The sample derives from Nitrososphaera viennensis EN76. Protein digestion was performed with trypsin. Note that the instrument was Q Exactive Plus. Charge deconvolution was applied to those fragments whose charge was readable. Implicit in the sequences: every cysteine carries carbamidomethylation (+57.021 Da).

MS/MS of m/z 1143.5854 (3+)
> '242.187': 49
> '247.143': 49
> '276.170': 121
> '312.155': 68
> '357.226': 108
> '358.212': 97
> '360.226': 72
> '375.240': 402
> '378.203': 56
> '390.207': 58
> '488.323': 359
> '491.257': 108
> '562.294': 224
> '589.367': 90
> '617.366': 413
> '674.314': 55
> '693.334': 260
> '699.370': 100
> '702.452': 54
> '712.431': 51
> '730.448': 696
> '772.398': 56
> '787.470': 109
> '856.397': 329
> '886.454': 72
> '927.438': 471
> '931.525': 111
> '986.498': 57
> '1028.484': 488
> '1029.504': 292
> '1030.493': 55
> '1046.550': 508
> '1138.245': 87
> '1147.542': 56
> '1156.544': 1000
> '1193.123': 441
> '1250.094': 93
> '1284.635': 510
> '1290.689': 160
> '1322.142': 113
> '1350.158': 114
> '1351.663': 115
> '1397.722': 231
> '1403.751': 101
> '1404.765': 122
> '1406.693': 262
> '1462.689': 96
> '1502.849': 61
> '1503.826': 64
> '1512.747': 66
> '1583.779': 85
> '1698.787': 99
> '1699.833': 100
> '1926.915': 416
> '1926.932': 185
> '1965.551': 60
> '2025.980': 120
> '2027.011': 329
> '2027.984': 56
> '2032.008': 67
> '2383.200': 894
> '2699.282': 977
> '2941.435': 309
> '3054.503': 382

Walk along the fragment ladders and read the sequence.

The precursor at m/z 1143.5854 with charge 3+ has a neutral mass of 3427.734 Da.

y ladder, read from the C-terminal end, beginning with water plus a proton (19.018):
y 390.207: +371.189 = residues left unassigned
y 491.257: +101.050 = T
y 562.294: +71.037 = A
y 693.334: +131.040 = M
y 856.397: +163.063 = Y
y 927.438: +71.041 = A
y 1028.484: +101.046 = T
y 1156.544: +128.060 = Q
y 1284.635: +128.091 = K
y 1397.722: +113.087 = L/I
y 1512.747: +115.025 = D
y 1583.779: +71.032 = A
y 1698.787: +115.008 = D
y 1926.915: +228.128 = a gap that may be D + L/I, or E + V (this step gives no order)
y 2025.980: +99.065 = V
y 2383.200: +357.220 = residues left unassigned
y 2941.435: +558.235 = residues left unassigned
y 3054.503: +113.068 = L/I
MH+ exceeds the last y ion by 374.24, corresponding to residues left unassigned

b ladder, starting at 1.007 for a proton, read from the N-terminus:
b2 276.170: +275.163 = a gap that may be F + K (this step gives no order)
b3 375.240: +99.070 = V
b4 488.323: +113.083 = L/I
b5 617.366: +129.043 = E
b6 730.448: +113.082 = L/I
b7 787.470: +57.022 = G
b9 931.525: +144.055 = a gap that may be G + S (this step gives no order)
b10 1046.550: +115.025 = D
b12 1290.689: +244.139 = a gap that may be F + P, or L/I + M (this step gives no order)

b 1290.689 plus y 2025.980 differs from the neutral mass plus two protons by 113.08 = L/I

Putting the steps together: <gap 275.163>VLELG<gap 144.055>D<gap 244.139>LV<gap 228.128>DADLKQTAYMAT<gap 371.189>. This is not a full sequence. L = Leu or Ile.

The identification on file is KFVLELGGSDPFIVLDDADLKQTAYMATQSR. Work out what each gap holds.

- KF: calculated 275.163, observed 275.163
- GS: calculated 144.053, observed 144.055
- PF: calculated 244.121, observed 244.139
- LD: calculated 228.111, observed 228.128
- QSR: calculated 371.192, observed 371.189
Whole peptide: calculated 3427.733 Da, measured 3427.734.

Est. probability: 99%
Fragment matches: internal LK (242.19) | internal FV (247.14) | b2 (276.17) | b3-H2O (357.23) | b3-NH3 (358.21) | internal FVL (360.23) | b3 (375.24) | y3 (390.21) | b4 (488.32) | y4 (491.26) | y5 (562.29) | a5 (589.37) | b5 (617.37) | y6 (693.33) | y12(2+) (699.37) | a6 (702.45) | b6-H2O (712.43) | b6 (730.45) | b7 (787.47) | y7 (856.40) | y8 (927.44) | b9 (931.53) | y9 (1028.48) | b10 (1046.55) | y10 (1156.54) | y11 (1284.64) | b12 (1290.69) | y25(2+) (1350.16) | y12 (1397.72) | b13 (1403.75) | b13+i (1404.77) | y26(2+) (1406.69) | y27-NH3(2+) (1462.69) | y13 (1512.75) | y14 (1583.78) | y15 (1698.79) | y17 (1926.92) | y18 (2025.98) | b19 (2032.01) | y21 (2383.20) | y25 (2699.28) | y27 (2941.44) | y28 (3054.50)